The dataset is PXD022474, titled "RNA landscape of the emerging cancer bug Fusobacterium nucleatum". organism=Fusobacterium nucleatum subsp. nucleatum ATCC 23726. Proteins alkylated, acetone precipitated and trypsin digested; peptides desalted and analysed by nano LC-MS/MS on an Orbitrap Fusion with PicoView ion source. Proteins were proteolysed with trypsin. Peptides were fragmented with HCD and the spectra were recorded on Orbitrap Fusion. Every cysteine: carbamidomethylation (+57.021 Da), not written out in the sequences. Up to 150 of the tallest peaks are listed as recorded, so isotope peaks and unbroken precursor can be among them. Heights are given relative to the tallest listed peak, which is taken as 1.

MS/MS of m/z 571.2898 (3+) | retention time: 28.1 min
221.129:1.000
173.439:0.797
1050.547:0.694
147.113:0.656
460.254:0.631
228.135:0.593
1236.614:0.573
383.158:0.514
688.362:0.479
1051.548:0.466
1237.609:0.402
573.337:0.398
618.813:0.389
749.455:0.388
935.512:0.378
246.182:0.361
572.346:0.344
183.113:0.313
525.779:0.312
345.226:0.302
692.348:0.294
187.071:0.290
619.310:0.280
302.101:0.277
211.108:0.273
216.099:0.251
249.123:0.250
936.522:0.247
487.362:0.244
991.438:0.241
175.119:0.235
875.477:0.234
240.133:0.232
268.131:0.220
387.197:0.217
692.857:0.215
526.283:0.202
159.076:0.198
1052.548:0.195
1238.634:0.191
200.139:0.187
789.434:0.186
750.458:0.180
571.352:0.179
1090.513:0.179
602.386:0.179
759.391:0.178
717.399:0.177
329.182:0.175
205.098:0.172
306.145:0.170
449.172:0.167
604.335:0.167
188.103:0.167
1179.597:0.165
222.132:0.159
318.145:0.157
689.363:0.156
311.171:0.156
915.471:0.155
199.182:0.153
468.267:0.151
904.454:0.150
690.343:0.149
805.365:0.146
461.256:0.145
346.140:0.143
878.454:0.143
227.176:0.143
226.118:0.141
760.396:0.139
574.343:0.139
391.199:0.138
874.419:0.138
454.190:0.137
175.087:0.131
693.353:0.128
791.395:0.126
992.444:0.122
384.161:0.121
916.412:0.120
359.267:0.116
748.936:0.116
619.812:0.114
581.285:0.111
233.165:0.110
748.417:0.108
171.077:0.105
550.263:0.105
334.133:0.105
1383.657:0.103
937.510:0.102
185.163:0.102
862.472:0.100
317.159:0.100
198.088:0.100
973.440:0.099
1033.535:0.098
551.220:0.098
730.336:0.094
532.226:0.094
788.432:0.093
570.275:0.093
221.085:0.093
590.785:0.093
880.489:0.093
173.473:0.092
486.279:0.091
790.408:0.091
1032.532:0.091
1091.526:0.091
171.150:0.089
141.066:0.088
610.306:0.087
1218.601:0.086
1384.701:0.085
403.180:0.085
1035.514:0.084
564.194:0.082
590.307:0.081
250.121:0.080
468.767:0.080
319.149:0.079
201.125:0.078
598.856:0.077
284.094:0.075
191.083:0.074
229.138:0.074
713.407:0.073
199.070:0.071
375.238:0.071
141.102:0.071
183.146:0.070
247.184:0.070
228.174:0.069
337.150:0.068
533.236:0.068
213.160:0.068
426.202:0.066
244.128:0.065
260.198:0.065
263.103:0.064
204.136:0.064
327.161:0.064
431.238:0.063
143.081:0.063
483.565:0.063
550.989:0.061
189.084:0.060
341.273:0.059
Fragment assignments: 1050.547 y9, 147.113 y1, 228.135 b2, 1236.614 y11, 1051.548 y9 isotope, 1237.609 y11 isotope, 618.813 y11 2+, 749.455 y6, 935.512 y8, 246.182 y2, 525.779 y9 2+, 692.348 y12 2+, 619.310 y11 2+ isotope, 302.101 internal-GEN[Deamidated], 211.108 b2-NH3, 936.522 y8 isotope, 487.362 y4, 526.283 y9 2+ isotope, 1052.548 y9 2nd isotope, 200.139 a2, 750.458 y6 isotope, 602.386 y5, 329.182 b3, 306.145 internal-TFG, 1179.597 y10, 311.171 b3-H2O, 468.267 y8 2+, 391.199 internal-FDK, 359.267 y3, 619.812 y11 2+ 2nd isotope, 581.285 y10-H2O 2+, 1383.657 y12, 1033.535 y9-NH3, 1032.532 y9-H2O, 610.306 y11-NH3 2+, 1218.601 y11-H2O, 590.307 y10 2+, 468.767 y8 2+ isotope, 229.138 b2 isotope, 375.238 y6 2+, 247.184 y2 isotope, 431.238 y7-NH3 2+
Likeliest peptide: INTFGEN[Deamidated]GEFDKIVK (99%)
Mods: deamidation on N7; Elemental formula: C77H118N18O26; Calculated monoisotopic mass: 1710.8465 Da; Explained intensity: 37%; Cleavages seen: 12 of 14; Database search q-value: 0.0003; Protein match: Tetratricopeptide repeat protein (HMPREF0397_0107, D5RA72); Position in protein: 9-23; Protein's organism: Fusobacterium nucleatum